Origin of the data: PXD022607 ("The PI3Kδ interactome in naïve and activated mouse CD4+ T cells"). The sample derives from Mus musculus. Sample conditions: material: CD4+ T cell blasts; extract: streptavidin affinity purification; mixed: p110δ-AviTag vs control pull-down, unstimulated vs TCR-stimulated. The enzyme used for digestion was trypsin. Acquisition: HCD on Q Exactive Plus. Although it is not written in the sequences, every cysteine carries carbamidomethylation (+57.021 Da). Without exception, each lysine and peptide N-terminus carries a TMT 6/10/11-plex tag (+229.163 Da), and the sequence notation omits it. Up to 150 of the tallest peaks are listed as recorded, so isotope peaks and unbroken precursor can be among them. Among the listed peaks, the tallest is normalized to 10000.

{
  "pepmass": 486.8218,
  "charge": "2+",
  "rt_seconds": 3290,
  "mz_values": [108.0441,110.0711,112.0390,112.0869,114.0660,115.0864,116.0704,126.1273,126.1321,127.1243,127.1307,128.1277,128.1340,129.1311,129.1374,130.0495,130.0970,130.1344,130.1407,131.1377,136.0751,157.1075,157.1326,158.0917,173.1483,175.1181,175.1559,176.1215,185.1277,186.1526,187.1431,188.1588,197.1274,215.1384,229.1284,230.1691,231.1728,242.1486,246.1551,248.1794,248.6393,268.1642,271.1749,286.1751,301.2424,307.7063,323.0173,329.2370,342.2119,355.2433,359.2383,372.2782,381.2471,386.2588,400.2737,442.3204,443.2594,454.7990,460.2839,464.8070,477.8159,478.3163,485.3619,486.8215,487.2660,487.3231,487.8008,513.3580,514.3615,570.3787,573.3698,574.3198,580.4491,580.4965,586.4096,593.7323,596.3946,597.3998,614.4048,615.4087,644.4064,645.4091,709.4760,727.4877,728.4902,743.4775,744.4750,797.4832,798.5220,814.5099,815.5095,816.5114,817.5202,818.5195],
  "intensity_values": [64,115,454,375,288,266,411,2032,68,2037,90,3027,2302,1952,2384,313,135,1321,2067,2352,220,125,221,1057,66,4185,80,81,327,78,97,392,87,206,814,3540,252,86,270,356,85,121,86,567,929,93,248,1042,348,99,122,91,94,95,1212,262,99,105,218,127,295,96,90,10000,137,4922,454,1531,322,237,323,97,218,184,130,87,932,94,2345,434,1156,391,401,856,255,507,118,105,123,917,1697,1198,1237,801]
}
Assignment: VALTLAR, probability 0.99
Chemical formula: C41[13C]4H82N11[15N]O11; Theoretical neutral mass: 971.6331 Da; Share of listed intensity explained: 83%; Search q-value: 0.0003; Stretches of unproven order: none
Identified fragments:
imm R-NH3: 112.0869
reporter ion: 126.1273
reporter ion: 126.1321
reporter ion: 127.1243
reporter ion: 127.1307
reporter ion: 128.1277
reporter ion: 128.1340
reporter ion: 129.1311
reporter ion: 129.1374
reporter ion: 130.1344
reporter ion: 130.1407
reporter ion: 131.1377
y1-H2O: 157.1075
internal AL-CO: 157.1326
y1-NH3: 158.0917
y1: 175.1181
y1 iso1: 176.1215
internal AL: 185.1277
internal LT-CO: 187.1431
internal LT-H2O: 197.1274
internal LT: 215.1384
y2-NH3: 229.1284
cleaved tag: 230.1691
cleaved tag iso1: 231.1728
y2: 246.1551
internal ALT-H2O: 268.1642
internal ALT: 286.1751
a1: 301.2424
b1: 329.2370
y3-NH3: 342.2119
y3: 359.2383
a2: 372.2782
b2: 400.2737
y4-NH3: 443.2594
y4: 460.2839
prec-H2O 2+: 477.8159
prec-H2O 2+ iso1: 478.3163
prec 2+: 486.8215
prec 2+ iso1: 487.3231
b3: 513.3580
b3 iso1: 514.3615
y5: 573.3698
a4: 586.4096
b4-H2O: 596.3946
b4-H2O iso1: 597.3998
b4: 614.4048
b4 iso1: 615.4087
y6: 644.4064
y6 iso1: 645.4091
b5-H2O: 709.4760
b5: 727.4877
b5 iso1: 728.4902
b6: 798.5220